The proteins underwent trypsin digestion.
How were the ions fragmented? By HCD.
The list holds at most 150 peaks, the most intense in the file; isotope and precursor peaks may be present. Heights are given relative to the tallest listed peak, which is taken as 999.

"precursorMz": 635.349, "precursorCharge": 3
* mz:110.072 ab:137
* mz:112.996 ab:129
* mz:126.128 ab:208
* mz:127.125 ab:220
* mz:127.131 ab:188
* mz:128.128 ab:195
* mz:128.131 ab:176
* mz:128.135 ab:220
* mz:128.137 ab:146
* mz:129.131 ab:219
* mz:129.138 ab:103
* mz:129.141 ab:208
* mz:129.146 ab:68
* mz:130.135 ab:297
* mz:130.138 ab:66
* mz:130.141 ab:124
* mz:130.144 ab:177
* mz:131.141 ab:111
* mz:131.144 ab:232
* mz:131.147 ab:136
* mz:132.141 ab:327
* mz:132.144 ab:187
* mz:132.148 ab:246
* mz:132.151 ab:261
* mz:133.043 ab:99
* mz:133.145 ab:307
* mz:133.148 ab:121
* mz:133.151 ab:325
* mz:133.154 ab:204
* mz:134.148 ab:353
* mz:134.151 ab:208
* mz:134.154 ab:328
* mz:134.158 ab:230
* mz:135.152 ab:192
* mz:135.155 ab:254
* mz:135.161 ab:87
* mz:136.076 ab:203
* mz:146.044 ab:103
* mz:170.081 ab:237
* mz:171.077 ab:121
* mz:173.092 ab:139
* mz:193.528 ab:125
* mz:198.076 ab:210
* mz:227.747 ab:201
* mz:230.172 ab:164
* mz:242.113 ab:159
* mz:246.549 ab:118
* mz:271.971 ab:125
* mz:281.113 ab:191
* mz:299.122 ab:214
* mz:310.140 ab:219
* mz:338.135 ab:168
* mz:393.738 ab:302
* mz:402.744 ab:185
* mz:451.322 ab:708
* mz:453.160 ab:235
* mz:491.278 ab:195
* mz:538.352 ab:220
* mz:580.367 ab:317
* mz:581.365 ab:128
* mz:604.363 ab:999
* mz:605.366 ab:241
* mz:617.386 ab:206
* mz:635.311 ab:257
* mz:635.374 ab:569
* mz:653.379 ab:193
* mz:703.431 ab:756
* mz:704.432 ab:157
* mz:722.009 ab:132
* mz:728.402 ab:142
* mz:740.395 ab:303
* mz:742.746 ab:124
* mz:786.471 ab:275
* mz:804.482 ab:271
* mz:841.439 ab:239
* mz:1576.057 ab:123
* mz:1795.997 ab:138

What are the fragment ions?
451.322 (y1 +K[+304.2071]) | 580.367 (y2 +E) | 740.395 (y3 +C[+57.0215]) | 841.439 (y4 +T) | 491.278 (b2 +[+304.2071]-GE) | 604.363 (b3 +L) | 703.431 (b4 +V) | 804.482 (b5 +T) | 786.471 (b5-H2O) | 173.092 (internal TA) | 133.043 (imm. C(cam)) | 126.128 (tag reporter) | 127.125 (tag reporter) | 127.131 (tag reporter) | 128.128 (tag reporter) | 128.131 (tag reporter) | 128.135 (tag reporter) | 128.137 (tag reporter) | 129.131 (tag reporter) | 129.138 (tag reporter) | 129.141 (tag reporter) | 129.146 (tag reporter) | 130.135 (tag reporter) | 130.138 (tag reporter) | 130.141 (tag reporter) | 130.144 (tag reporter) | 131.141 (tag reporter) | 131.144 (tag reporter) | 131.147 (tag reporter) | 132.141 (tag reporter) | 132.144 (tag reporter) | 132.148 (tag reporter) | 132.151 (tag reporter) | 133.145 (tag reporter) | 133.148 (tag reporter) | 133.151 (tag reporter) | 133.154 (tag reporter) | 134.148 (tag reporter) | 134.151 (tag reporter) | 134.154 (tag reporter) | 134.158 (tag reporter) | 135.152 (tag reporter) | 135.155 (tag reporter) | 135.161 (tag reporter) | 581.365 (y2 isotope) | 605.366 (b3 isotope) | 704.432 (b4 isotope)

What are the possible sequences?
[+304.2071]-GELVTASTTC[+57.0215]EK[+304.2071]
Confidence in the match: 0.99

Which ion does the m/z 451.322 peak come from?
Peak m/z 451.322 -> y1: the last residue (K), charge 1+.

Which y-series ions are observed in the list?
y1, y2, y3 and y4.

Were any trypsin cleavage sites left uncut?
Zero missed sites.

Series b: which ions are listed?
b2, b3, b4 and b5.